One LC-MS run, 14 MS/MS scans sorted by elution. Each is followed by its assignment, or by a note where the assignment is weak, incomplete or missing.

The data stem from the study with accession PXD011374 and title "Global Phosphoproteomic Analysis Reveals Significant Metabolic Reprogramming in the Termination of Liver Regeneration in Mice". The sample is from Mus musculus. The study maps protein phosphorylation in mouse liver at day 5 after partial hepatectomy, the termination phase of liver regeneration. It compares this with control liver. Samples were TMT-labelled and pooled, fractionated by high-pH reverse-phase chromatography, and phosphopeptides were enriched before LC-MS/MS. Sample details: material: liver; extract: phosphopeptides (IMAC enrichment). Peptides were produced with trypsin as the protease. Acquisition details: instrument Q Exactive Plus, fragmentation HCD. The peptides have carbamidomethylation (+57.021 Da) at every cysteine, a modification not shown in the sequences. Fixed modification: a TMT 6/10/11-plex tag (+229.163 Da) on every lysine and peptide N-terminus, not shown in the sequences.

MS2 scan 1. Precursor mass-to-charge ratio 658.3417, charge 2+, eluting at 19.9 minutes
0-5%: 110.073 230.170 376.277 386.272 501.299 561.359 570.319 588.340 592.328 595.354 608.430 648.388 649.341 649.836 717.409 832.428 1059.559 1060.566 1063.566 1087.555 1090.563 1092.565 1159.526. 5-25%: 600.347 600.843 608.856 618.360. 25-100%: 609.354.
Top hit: RDS(+79.97)SGGAK [good] or RDSS(+79.97)GGAK [speculative]
The peaks do not settle the modification site.
Theoretical neutral mass: 1314.6699 Da; Matched intensity: 65%; Taxon: Mus musculus
Annotation, taking the likeliest candidate:
ion	m/z
y1 +K	376.277
y4 +GGA	561.359
y5 +S	648.388
b1 +R	386.272
b2 +D	501.299
y6-H3PO4	717.409
b3-H3PO4	570.319
precursor-H3PO4++	609.354
precursor-H2O++	649.341
precursor-NH3++	649.836
tag ion	230.170

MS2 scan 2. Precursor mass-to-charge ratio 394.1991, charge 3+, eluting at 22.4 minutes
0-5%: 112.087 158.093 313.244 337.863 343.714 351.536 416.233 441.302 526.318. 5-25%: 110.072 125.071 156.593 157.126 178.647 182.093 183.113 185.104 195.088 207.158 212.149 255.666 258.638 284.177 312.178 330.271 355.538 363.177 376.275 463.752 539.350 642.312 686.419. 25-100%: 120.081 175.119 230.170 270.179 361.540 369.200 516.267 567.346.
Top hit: TTRGS(+79.97)GHR [tentative] or T(+79.97)TRGSGHR [speculative] or TT(+79.97)RGSGHR [speculative]
The peaks do not settle the modification site.
Taxon: Mus musculus
Annotation, taking the likeliest candidate:
ion	m/z
y1 +R	175.119
y2 +H	312.178
y2++	156.593
y3 +G	369.200
y3++	185.104
y1-NH3	158.093
precursor-H3PO4+++	361.540
Imm-H	110.072
Imm-R-NH3	112.087
tag ion	230.170

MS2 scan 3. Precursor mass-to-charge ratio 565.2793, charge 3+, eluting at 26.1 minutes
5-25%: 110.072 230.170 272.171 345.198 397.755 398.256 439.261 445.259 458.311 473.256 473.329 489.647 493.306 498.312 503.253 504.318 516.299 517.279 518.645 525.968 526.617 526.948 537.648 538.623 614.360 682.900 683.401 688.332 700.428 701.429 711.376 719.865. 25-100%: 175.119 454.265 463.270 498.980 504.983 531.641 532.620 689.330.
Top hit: DAGTDHRSS(+79.97)GIIR [tentative] or DAGTDHRS(+79.97)SGIIR [tentative]
The peaks do not settle the modification site.
Taxon: Mus musculus
Annotation, taking the likeliest candidate:
ion	m/z
y1 +R	175.119
y4 +GII	458.311
y8++	503.253
b1 +D	345.198
b3 +AG	473.256
b5 +TD	689.330
y6-H3PO4	614.360
y8-H3PO4++	454.265
b12-H3PO4++	711.376
a3	445.259
precursor-H3PO4+++	532.620
Imm-H	110.072
tag ion	230.170

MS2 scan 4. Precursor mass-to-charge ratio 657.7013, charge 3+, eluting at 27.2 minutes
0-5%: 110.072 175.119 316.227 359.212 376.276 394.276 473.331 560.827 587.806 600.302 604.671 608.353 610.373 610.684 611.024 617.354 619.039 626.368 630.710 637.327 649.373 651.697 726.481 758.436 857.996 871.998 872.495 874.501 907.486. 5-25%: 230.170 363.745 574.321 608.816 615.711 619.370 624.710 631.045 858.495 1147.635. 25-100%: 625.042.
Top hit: ESTSSKS(+79.97)PPRK [fair] or ES(+79.97)TSSKSPPRK [speculative] or ESTSS(+79.97)KSPPRK [speculative] or ESTS(+79.97)SKSPPRK [speculative]
The peaks do not settle the modification site.
Taxon: Mus musculus
Annotation, taking the likeliest candidate:
ion	m/z
y1 +K	376.276
y4 +PPR	726.481
y4++	363.745
b1 +E	359.212
y6-NH3++	617.354
b7-H3PO4	1147.635
b7-H3PO4++	574.321
precursor-H3PO4+++	625.042
precursor-H2O+++	651.697
tag ion	230.170

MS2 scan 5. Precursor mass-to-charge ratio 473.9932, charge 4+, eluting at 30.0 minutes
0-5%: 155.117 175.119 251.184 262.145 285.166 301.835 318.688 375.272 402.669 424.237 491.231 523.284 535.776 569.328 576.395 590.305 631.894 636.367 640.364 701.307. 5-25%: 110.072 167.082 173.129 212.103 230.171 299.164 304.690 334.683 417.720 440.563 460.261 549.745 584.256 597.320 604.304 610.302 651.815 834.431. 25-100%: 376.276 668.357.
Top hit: TEHAPS(+79.97)PSSGGTVK [good]
Theoretical neutral mass: 1891.9447 Da; Matched intensity: 71%; Taxon: Mus musculus
Annotation:
ion	m/z
y1 +K	376.276
y3 +TV	576.395
b2 +TE	460.261
b3 +H	597.320
b3++	299.164
b4 +A	668.357
b4++	334.683
y7-NH3++	424.237
y10-H2O++	604.304
b6-H3PO4	834.431
b6-H3PO4++	417.720
b8-H2O++	549.745
b11-H3PO4++	610.302
a3	569.328
a4	640.364
Imm-H	110.072
tag ion	230.171

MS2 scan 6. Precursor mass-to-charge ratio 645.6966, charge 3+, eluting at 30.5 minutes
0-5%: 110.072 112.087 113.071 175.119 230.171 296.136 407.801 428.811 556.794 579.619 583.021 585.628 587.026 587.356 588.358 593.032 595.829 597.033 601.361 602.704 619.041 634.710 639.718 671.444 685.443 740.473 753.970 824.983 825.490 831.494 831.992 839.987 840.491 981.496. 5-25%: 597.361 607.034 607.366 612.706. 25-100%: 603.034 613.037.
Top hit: LKRPTPAFHSS(+79.97)R [tentative] or LKRPTPAFHS(+79.97)SR [tentative]
The peaks do not settle the modification site.
Taxon: Mus musculus
Annotation, taking the likeliest candidate:
ion	m/z
y1 +R	175.119
b3++ +LKR	428.811
b8++	685.443
b9++ +H	753.970
y9-H3PO4	981.496
b11-H3PO4++	831.992
precursor-H3PO4+++	613.037
Imm-H	110.072
Imm-R-NH3	112.087
tag ion	230.171

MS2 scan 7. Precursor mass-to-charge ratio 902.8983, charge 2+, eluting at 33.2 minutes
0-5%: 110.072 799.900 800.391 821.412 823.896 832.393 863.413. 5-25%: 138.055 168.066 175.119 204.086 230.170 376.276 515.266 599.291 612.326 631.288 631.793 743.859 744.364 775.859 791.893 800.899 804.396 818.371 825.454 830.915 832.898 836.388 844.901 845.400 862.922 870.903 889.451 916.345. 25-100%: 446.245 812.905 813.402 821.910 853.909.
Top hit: TDS(+79.97)TSDGRPAWM(+15.99)R [tentative] or TDSTS(+79.97)DGRPAWM(+15.99)R [speculative] or TDST(+79.97)SDGRPAWM(+15.99)R [speculative]
The peaks do not settle the modification site.
Taxon: Mus musculus
Annotation, taking the likeliest candidate:
ion	m/z
y1 +R	175.119
y7	889.451
b2 +TD	446.245
b6	916.345
y5-CH4SO	612.326
y7-CH4SO	825.454
y11-H3PO4++	631.288
b3-H3PO4	515.266
b6-H3PO4	818.371
precursor-H3PO4++	853.909
precursor-CH4SO++	870.903
tag ion	230.170
y11-H3PO4++ iso1	631.793

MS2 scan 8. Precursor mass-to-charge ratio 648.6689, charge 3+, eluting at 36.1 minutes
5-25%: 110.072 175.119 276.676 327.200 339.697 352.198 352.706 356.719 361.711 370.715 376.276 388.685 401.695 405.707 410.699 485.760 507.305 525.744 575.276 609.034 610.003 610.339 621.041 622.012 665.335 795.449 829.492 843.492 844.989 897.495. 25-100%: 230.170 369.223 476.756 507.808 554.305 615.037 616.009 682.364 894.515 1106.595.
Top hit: RPS(+79.97)TSPDVLQGQPPR [good] or RPSTS(+79.97)PDVLQGQPPR [speculative]
The peaks do not settle the modification site.
Theoretical neutral mass: 1942.9829 Da; Matched intensity: 55%; Taxon: Mus musculus
Annotation, taking the likeliest candidate:
ion	m/z
y1 +R	175.119
y3 +PP	369.223
y5 +GQ	554.305
y6 +Q	682.364
y7 +L	795.449
y8 +V	894.515
y10 +PD	1106.595
b7++	525.744
b8++ +V	575.276
y3-NH3	352.198
y6-NH3	665.335
b3-H3PO4++	276.676
b4-H3PO4++	327.200
b5-H3PO4++	370.715
b5-H2O++	410.699
b7-H3PO4++	476.756
precursor-H3PO4+++	616.009
tag ion	230.170

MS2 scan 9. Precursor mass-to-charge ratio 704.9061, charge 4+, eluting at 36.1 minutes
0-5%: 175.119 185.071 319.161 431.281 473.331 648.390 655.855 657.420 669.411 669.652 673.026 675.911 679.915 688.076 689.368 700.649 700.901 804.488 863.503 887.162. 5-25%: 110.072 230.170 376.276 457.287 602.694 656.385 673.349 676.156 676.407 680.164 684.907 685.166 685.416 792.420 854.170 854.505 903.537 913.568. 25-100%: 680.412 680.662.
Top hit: AKWS(+79.97)PTPNRKPEPSPK [good]
Theoretical neutral mass: 2815.5921 Da; Matched intensity: 59%; Taxon: Mus musculus
Annotation:
ion	m/z
y1 +K	376.276
y2 +P	473.331
y4 +PS	657.420
y10++	804.488
y12++ +PT	903.537
y12+++	602.694
b4-H3PO4	913.568
b4-H3PO4++	457.287
precursor-H3PO4++++	680.412
precursor-NH3++++	700.649
tag ion	230.170
precursor-H3PO4++++ iso1	680.662
precursor-NH3++++ iso1	700.901

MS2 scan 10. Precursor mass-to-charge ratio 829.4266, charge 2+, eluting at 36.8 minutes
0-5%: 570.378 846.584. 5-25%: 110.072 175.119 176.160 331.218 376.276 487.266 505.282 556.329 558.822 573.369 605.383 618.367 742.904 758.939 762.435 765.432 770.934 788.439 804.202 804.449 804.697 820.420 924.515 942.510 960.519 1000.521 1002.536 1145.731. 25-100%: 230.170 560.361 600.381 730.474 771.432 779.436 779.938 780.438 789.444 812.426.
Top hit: TSSLPESS(+79.97)PSK [fair] or TSSLPES(+79.97)SPSK [speculative]
The peaks do not settle the modification site.
Taxon: Mus musculus
Annotation, taking the likeliest candidate:
ion	m/z
y1 +K	376.276
y3 +PS	560.361
b1 +T	331.218
b3 +SS	505.282
b4 +L	618.367
y7-H3PO4	942.510
b8-H3PO4	1000.521
precursor-H3PO4++	780.438
precursor-H2O++	820.420
tag ion	230.170

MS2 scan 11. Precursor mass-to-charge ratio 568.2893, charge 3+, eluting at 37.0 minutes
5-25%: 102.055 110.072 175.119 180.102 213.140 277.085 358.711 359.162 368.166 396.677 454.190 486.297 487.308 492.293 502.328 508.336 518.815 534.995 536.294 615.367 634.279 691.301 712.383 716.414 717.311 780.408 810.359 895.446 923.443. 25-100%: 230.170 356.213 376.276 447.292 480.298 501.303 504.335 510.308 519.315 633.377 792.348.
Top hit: GS(+79.97)PTTGLM(+15.99)EQK [firm]
Theoretical neutral mass: 1701.8414 Da; Matched intensity: 47%; Taxon: Mus musculus
Annotation:
ion	m/z
y1 +K	376.276
y2 +Q	504.335
y3 +E	633.377
y4 +M(+15.99)	780.408
b2 +GS(+79.97)	454.190
b6	810.359
b7 +L	923.443
y2-NH3	487.308
y3-H2O	615.367
y4-CH4SO	716.414
b2-H3PO4	356.213
b4-H2O	634.279
b6-H3PO4	712.383
b6-H2O	792.348
a7	895.446
Imm-E	102.055
tag ion	230.170

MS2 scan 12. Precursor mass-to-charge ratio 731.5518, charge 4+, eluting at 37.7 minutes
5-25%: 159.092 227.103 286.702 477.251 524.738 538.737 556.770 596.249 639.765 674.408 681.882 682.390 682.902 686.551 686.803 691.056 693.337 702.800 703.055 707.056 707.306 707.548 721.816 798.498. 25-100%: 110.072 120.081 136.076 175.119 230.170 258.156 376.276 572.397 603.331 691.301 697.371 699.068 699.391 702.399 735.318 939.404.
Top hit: ECSEFGHSDTCWM(+15.99)PGQSS(+79.97)PSRR [tentative] or ECSEFGHSDTCWM(+15.99)PGQS(+79.97)SPSRR [speculative] or ECSEFGHSDTCWM(+15.99)PGQSSPS(+79.97)RR [speculative]
The peaks do not settle the modification site.
Taxon: Mus musculus
Annotation, taking the likeliest candidate:
ion	m/z
y1 +R	175.119
y4++ +PSR	258.156
b4	735.318
b6 +FG	939.404
b7++ +H	538.737
b9++ +SD	639.765
y9-H3PO4++	477.251
precursor-H3PO4++++	707.056
Imm-H	110.072
Imm-F	120.081
Imm-W	159.092
tag ion	230.170
precursor-H3PO4++++ iso1	707.306

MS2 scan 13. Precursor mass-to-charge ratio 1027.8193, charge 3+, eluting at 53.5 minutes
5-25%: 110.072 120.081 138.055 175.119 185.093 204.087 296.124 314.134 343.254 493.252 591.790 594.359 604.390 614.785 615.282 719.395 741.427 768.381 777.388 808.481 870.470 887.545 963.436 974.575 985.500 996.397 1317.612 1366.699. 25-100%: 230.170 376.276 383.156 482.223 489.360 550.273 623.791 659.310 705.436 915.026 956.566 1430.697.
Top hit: HNLFEDNM(+15.99)ALPS(+79.97)ESVSS(+79.97)LTDLK [tentative] or HNLFEDNM(+15.99)ALPSES(+79.97)VSS(+79.97)LTDLK [speculative] or HNLFEDNM(+15.99)ALPS(+79.97)ESVS(+79.97)SLTDLK [speculative] or HNLFEDNM(+15.99)ALPSES(+79.97)VS(+79.97)SLTDLK [speculative]
The peaks do not settle the modification site.
Taxon: Mus musculus
Annotation, taking the likeliest candidate:
ion	m/z
y1 +K	376.276
y2 +L	489.360
y3 +D	604.390
y4 +T	705.436
b3 +HNL	594.359
b4 +F	741.427
b5 +E	870.470
b6 +D	985.500
b6++	493.252
b7++ +N	550.273
b8++ +M(+15.99)	623.791
b9 +A	1317.612
b9++	659.310
b10 +L	1430.697
y6-H3PO4	887.545
y7-H3PO4	974.575
y12-H3PO4++	777.388
b8-H2O++	614.785
b8-NH3++	615.282
b10-CH4SO	1366.699
Imm-H	110.072
Imm-F	120.081
tag ion	230.170

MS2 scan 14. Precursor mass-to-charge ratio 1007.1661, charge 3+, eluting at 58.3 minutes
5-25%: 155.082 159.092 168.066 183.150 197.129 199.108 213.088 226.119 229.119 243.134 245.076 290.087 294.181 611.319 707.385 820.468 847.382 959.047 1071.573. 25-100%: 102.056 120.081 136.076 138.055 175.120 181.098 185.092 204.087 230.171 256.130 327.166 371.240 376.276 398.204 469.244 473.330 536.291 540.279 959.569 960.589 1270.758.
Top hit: SVSCS(+79.97)DLTENFAEPTLPGLYLLQR [speculative] or SVS(+79.97)CSDLTENFAEPTLPGLYLLQR [speculative] or S(+79.97)VSCSDLTENFAEPTLPGLYLLQR [speculative]
The peaks do not settle the modification site.
Annotation, taking the likeliest candidate:
ion	m/z
y1 +R	175.120
y8	959.569
y11 +PTL	1270.758
b6-H3PO4	847.382
Imm-E	102.056
Imm-F	120.081
Imm-Y	136.076
tag ion	230.171